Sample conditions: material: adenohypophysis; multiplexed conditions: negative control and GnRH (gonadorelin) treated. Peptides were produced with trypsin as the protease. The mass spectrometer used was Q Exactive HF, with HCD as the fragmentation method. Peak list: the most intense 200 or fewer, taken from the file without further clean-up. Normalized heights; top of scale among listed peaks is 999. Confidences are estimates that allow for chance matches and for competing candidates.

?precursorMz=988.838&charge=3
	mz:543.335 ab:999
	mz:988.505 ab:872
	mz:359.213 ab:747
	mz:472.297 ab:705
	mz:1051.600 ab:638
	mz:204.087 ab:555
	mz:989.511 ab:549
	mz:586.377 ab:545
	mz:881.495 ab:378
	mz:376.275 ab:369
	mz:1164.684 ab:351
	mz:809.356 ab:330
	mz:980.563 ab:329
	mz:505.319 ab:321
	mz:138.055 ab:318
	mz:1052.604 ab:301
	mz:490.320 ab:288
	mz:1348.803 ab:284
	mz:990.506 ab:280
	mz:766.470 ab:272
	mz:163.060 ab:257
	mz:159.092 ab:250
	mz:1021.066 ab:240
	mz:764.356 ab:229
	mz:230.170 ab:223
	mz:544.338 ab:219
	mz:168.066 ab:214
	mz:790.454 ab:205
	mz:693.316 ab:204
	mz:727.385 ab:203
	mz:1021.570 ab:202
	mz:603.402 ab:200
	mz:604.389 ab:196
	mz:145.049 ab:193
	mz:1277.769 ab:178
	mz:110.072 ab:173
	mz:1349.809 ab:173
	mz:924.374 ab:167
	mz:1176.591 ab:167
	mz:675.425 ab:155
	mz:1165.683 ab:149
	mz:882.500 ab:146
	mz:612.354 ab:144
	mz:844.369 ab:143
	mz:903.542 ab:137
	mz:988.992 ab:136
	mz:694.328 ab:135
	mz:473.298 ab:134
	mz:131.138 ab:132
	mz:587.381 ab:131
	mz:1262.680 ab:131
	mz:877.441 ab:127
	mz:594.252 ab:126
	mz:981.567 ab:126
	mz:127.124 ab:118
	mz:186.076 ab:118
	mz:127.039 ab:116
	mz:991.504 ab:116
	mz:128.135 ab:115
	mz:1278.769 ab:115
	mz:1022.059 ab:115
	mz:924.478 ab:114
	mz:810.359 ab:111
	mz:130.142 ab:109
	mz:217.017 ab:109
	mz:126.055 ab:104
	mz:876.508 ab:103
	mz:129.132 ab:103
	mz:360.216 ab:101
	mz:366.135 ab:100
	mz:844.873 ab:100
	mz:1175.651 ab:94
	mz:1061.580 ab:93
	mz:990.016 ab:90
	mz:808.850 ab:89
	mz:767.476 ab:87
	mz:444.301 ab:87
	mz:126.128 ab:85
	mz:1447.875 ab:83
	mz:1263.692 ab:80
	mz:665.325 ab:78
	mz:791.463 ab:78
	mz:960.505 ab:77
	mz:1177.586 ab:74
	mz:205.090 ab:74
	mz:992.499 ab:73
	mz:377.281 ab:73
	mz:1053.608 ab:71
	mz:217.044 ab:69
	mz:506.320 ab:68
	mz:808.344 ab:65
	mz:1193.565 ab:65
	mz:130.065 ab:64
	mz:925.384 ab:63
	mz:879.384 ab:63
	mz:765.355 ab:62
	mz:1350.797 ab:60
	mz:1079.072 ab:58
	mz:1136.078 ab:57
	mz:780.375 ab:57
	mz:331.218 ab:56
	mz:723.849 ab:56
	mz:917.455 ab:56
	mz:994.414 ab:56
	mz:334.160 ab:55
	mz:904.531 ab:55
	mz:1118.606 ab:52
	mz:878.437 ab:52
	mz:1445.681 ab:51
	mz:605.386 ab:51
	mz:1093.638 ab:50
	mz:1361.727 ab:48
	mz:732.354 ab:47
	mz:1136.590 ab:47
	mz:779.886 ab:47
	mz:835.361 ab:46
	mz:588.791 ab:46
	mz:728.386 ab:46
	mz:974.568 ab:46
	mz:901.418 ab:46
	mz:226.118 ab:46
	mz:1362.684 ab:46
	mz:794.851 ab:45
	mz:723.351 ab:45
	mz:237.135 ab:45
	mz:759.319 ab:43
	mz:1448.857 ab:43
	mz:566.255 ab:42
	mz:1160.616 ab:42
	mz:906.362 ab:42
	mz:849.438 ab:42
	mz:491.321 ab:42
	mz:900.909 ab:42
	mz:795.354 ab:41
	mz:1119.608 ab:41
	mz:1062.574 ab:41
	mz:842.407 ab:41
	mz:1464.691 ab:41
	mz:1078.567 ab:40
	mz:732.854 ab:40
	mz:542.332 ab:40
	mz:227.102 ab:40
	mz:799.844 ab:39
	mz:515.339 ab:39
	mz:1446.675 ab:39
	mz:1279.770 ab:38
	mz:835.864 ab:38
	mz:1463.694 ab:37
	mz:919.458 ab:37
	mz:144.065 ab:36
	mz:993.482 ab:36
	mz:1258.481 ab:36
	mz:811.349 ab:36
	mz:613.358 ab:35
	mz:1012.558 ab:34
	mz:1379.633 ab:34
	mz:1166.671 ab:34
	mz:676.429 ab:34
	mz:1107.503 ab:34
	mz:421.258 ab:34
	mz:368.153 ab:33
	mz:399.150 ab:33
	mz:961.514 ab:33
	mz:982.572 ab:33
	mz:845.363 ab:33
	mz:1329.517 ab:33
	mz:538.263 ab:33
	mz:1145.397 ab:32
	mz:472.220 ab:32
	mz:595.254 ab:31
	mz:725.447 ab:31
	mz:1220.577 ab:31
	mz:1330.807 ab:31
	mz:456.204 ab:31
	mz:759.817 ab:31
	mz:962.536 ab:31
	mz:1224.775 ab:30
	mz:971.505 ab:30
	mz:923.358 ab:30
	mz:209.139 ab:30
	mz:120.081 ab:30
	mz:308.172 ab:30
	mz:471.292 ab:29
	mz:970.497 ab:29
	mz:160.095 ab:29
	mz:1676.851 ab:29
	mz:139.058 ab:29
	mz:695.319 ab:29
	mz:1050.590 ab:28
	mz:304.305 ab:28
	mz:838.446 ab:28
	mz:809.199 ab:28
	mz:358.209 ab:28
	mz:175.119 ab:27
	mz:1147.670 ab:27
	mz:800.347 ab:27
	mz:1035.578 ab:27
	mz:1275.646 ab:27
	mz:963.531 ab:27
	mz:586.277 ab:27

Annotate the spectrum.
110.072,H immonium
126.128,tag reporter
127.124,tag reporter
128.135,tag reporter
129.132,tag reporter
130.142,tag reporter
131.138,tag reporter
209.139,internal HV-CO
227.102,internal PE
230.170,cleaved tag
237.135,internal HV
308.172,internal HVA
331.218,a1
359.213,b1
360.216,b1+i
376.275,y1
377.281,y1+i
421.258,internal HVAL
444.301,a2
472.297,b2
473.298,b2+i
490.320,y2
491.321,y2+i
515.339,a3
543.335,b3
544.338,b3+i
586.377,y3-NH3
587.381,y3-NH3+i
594.252,internal PETEH
595.254,internal PETEH+i
603.402,y3
693.316,internal PETEHV
694.328,b4
759.319,b11²⁺
759.817,b11²⁺+i
766.470,y4
767.476,y4+i
799.844,b12-H2O²⁺
800.347,b12-H2O²⁺+i
808.850,b12²⁺
809.356,b5
810.359,b5+i
835.361,b13-H2O²⁺
835.864,b13-H2O²⁺+i
844.369,b13²⁺
844.873,b13²⁺+i
881.495,y5
882.500,y5+i
900.909,b14²⁺
924.374,b6
925.384,b6+i
980.563,y6
981.567,y6+i
982.572,y6+2i
1012.558,y16-NH3²⁺
1021.066,y16²⁺
1021.570,y16²⁺+i
1051.600,y7
1052.604,y7+i
1053.608,y7+2i
1078.567,y17²⁺
1079.072,y17²⁺+i
1164.684,y8
1165.683,y8+i
1277.769,y9
1278.769,y9+i
1279.770,y9+2i
1348.803,y10
1349.809,y10+i
1447.875,y11

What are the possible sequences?
  [TMT6plex]-ELAC[Trioxidation]DDPETEHVALIAVDYLNK[TMT6plex] (confidence 90%)

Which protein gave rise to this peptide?
Alpha-2-HS-glycoprotein (Ahsg, P24090), residues 29 to 50.